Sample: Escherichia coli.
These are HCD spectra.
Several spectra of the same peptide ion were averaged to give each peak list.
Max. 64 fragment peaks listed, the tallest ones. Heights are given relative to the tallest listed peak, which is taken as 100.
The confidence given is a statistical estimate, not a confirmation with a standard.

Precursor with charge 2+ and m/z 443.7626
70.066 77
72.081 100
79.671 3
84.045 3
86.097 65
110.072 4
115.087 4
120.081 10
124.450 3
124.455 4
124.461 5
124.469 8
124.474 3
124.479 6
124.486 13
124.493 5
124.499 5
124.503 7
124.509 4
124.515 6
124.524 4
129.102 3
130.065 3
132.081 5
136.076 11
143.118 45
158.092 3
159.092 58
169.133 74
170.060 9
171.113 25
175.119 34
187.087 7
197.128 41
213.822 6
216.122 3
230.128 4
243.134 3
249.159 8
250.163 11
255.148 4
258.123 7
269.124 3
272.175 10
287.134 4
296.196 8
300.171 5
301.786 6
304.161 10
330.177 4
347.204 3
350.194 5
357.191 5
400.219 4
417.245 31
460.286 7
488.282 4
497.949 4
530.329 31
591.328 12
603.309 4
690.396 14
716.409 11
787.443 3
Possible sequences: {"PVVMLTAR": "95%"}
Modifications: none
Formula: C39H71N11O10S
Monoisotopic mass: 885.5106 Da
Explained intensity: 50%
Bonds covered: 5 of 7
Order taken from the database: P1-V2, T6-A7
Fragment annotation: 72.08 is imm. V, 70.07 is imm. P, 169.13 is a2, 86.10 is imm. L/I, 197.13 is b2, 175.12 is y1, 690.40 is y6, 591.33 is y5, 296.20 is b3, 460.29 is y4, 330.18 is y3-NH3, 347.20 is y3, 158.09 is y1-NH3
Further peaks fit a co-eluting peptide: VAWLLER, 2+, precursor 443.76. Ions: 171.11 is b2, 304.16 is y2, 357.19 is b3, 417.25 is y3, 530.33 is y4, 716.41 is y5, 787.44 is y6